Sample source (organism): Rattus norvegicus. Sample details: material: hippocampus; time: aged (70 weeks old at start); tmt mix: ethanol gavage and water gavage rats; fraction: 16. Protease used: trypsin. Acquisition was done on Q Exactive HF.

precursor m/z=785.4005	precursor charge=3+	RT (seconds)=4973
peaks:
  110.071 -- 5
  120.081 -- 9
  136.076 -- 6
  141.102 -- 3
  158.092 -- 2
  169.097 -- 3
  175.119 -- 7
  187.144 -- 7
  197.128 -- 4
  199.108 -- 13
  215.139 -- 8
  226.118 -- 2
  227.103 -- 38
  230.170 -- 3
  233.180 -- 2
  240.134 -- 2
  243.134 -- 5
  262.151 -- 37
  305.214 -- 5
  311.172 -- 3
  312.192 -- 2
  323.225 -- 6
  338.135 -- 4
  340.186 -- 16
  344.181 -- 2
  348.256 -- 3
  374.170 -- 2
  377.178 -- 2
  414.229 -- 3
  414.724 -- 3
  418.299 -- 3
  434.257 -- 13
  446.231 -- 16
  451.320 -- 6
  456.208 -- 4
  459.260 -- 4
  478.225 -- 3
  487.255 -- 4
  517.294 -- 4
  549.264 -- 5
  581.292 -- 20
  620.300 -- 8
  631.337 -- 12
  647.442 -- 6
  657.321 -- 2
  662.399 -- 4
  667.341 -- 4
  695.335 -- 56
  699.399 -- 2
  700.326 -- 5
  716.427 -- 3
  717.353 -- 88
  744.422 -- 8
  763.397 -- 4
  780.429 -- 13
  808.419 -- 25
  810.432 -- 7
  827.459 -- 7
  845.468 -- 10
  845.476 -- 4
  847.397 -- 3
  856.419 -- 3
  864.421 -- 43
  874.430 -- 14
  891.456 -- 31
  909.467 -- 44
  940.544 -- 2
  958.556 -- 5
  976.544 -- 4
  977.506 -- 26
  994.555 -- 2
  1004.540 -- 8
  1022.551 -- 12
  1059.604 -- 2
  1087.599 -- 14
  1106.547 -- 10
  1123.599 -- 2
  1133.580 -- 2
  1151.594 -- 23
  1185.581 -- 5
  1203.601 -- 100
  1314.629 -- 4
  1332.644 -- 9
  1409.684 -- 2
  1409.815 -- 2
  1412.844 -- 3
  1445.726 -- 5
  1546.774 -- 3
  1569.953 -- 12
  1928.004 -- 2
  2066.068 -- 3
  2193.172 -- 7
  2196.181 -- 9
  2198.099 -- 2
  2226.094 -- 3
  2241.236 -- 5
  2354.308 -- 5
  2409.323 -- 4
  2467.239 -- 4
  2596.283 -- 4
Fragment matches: 175.12 (y1) | 262.15 (y2) | 377.18 (y3) | 478.23 (y4) | 549.26 (y5) | 620.30 (y6) | 717.35 (y7) | 864.42 (y8) | 977.51 (y9) | 1106.55 (y10) | 1203.60 (y11) | 1332.64 (y12) | 1445.73 (y13) | 1546.77 (y14) | 434.26 (b1) | 581.29 (b2) | 695.34 (b3) | 808.42 (b4) | 909.47 (b5) | 1022.55 (b6) | 1151.59 (b7) | 158.09 (y1-NH3) | 700.33 (y7-NH3) | 847.40 (y8-NH3) | 1185.58 (y11-H2O) | 1314.63 (y12-H2O) | 517.29 (b2-CH4SO) | 631.34 (b3-CH4SO) | 744.42 (b4-CH4SO) | 845.47 (b5-CH4SO) | 891.46 (b5-H2O) | 958.56 (b6-CH4SO) | 1004.54 (b6-H2O) | 1087.60 (b7-CH4SO) | 1133.58 (b7-H2O) | 667.34 (a3) | 780.43 (a4) | 994.56 (a6) | 1123.60 (a7) | 141.10 (internal PA-CO) | 169.10 (internal PA) | 187.14 (internal LT-CO) | 197.13 (internal LT-H2O) | 199.11 (internal EP-CO) | 215.14 (internal LT) | 227.10 (internal EP) | 240.13 (internal PAA) | 243.13 (internal LE) | 340.19 (internal LEP) | 344.18 (internal TLE) | 456.21 (internal PAATD) | 487.26 (internal PEIF) | 120.08 (imm(F)) | 305.21 (cleaved tag)
Peptide: [TMTpro]-EM[Oxidation]NLTLEPEIFPAATDSR [99%]
Formula: C96[13C]7H165N23[15N]2O35S | Precursor mass error: +0.0 ppm | Backbone bonds with an ion: 17 of 17 | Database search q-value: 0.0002 | Neutral mass: 2353.180 Da | Residues the ladder does not order: none